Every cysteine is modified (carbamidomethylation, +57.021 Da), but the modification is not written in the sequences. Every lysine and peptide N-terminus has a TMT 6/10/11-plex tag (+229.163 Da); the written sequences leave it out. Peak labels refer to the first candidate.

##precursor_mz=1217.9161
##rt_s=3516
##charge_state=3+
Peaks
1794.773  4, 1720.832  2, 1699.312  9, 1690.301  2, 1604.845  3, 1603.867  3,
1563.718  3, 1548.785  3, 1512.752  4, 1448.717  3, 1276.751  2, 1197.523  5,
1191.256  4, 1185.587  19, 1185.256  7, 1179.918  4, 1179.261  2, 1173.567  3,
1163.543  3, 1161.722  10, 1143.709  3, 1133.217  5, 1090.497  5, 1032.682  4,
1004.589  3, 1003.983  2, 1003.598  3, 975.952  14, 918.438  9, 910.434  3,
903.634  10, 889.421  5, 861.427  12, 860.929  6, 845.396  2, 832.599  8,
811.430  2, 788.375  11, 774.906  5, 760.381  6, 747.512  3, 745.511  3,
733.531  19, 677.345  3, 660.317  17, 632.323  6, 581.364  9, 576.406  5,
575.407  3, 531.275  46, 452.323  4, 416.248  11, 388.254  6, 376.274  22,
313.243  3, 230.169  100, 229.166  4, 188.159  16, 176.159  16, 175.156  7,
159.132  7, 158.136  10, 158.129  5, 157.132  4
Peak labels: 230.169 intact tag; 376.274 y1; 388.254 a1; 416.248 b1; 452.323 y4 2+; 531.275 b2; 581.364 y6 2+; 632.323 a3; 660.317 b3; 733.531 y2; 760.381 a4; 774.906 b9 2+; 788.375 b4; 832.599 y3; 860.929 b11 2+; 861.427 a5; 889.421 b5; 903.634 y4; 918.438 b12 2+; 975.952 b13 2+; 1032.682 y5; 1090.497 b7; 1143.709 y6-H2O; 1161.722 y6; 1185.256 prec-H3PO4 3+; 1185.587 prec-H3PO4 3+ isotope; 1276.751 y7; 1603.867 y10-H3PO4
Proposed peptide: WDEQTSNTKGDDDEES(ph)DEEAVKK (99%)
Theoretical neutral mass: 3650.7284 Da
Precursor error: -0.5 ppm
Bond coverage: 17 of 22
Measured neutral mass: 3650.726 Da
Residues the ladder does not order: S6-N7, T8-K9, G10-D11, E14-S16

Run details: Organism(s): Homo sapiens. The sample: material: biliary tract cancer cells; strain: KKU-213; time: 30 min; extract: Fe(III)-IMAC phosphopeptide enrichment. enzyme=trypsin. Instrument = Q Exactive.